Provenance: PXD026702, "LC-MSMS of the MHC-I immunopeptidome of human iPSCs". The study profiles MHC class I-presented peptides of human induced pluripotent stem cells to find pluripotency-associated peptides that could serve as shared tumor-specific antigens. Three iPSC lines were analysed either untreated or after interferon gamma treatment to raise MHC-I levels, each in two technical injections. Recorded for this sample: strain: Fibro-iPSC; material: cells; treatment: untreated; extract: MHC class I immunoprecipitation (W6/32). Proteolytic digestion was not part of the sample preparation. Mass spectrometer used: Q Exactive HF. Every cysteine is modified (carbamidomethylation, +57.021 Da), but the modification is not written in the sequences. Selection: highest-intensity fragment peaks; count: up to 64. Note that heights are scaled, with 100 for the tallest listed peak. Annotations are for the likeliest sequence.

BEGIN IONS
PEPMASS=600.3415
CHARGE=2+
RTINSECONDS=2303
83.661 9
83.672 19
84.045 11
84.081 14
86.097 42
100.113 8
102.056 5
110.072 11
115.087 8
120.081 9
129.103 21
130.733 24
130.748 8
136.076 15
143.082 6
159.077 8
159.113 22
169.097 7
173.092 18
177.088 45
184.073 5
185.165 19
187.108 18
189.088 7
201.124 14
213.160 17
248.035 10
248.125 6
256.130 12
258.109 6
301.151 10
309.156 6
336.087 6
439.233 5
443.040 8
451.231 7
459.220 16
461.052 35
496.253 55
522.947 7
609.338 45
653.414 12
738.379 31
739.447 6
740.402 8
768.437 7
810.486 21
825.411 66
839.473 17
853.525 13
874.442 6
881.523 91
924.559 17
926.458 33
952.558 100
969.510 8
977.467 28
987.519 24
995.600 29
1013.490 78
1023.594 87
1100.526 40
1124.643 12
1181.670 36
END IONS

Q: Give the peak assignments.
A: 952.558 is b10; 881.523 is b9; 1023.594 is b11; 177.088 is y2; 86.097 is imm. L/I; 995.600 is a11; 987.519 is y11; 810.486 is b8; 185.165 is a2; 213.160 is b2; 924.559 is a10; 853.525 is a9; 1124.643 is b12; 84.045 is imm. E-H2O; 301.151 is y4-H2O; 159.077 is y2-H2O; 969.510 is y11-H2O; 739.447 is b7; 248.125 is y3; 874.442 is y10; 102.056 is imm. E

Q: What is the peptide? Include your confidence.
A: IVIERGAAAAATG [99%]

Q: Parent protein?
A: Transcription intermediary factor 1-beta (TRIM28, Q13263), residues 520 to 532.

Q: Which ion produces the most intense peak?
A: The ion observed at m/z 952.558 is b10. It represents the first 10 residues (IVIERGAAAA), charge 1+.